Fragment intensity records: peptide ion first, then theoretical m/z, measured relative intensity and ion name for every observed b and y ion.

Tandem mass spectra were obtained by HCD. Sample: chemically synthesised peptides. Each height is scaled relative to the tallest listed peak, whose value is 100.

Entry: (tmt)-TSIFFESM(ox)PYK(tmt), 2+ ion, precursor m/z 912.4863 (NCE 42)
[
418.250[100.0] "b2"
636.392[97.0] "y3"
678.402[70.0] "b4"
531.334[69.0] "b3"
376.276[64.0] "y1"
331.218[48.0] "b1"
825.471[37.0] "b5"
954.513[36.0] "b6"
1041.545[27.0] "b7"
539.339[13.0] "y2"
]

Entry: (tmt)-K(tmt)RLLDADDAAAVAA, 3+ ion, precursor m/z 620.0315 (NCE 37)
[
693.411[100.0] "b8²⁺"
764.448[95.0] "b10²⁺"
728.930[72.0] "b9²⁺"
799.967[47.0] "b11²⁺"
542.866[38.0] "b5²⁺"
161.092[30.0] "y2"
635.898[27.0] "b7²⁺"
372.268[3.0] "b2²⁺"
260.160[2.0] "y3"
485.352[2.0] "b4²⁺"
578.384[2.0] "b6²⁺"
849.501[2.0] "b12²⁺"
428.810[1.0] "b3²⁺"
]

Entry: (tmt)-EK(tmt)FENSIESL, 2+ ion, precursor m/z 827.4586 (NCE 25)
[
718.395[100.0] "b8²⁺"
761.911[48.0] "b9²⁺"
653.874[45.0] "b7²⁺"
597.332[18.0] "b6²⁺"
553.816[6.0] "b5²⁺"
219.134[4.0] "y2"
359.213[3.0] "b1"
132.102[2.0] "y1"
348.177[2.0] "y3"
992.582[2.0] "b4"
1306.741[2.0] "b7"
863.539[1.0] "b3"
1193.657[1.0] "b6"
1295.704[1.0] "y9"
]